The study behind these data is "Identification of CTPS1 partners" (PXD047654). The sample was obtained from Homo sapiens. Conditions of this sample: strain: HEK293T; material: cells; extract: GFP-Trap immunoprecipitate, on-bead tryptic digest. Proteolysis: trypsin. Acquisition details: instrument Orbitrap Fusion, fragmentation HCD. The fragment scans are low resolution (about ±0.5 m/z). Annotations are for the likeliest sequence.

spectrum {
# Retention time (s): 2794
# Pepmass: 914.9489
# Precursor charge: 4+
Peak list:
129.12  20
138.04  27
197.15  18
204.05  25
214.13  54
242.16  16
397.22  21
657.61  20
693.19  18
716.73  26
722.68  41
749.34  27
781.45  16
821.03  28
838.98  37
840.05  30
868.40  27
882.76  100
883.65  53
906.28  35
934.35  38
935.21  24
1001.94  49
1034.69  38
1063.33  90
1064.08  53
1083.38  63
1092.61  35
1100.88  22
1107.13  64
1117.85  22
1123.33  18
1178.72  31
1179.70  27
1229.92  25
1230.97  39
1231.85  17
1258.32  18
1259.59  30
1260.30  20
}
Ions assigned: none
Leading candidate: no confident match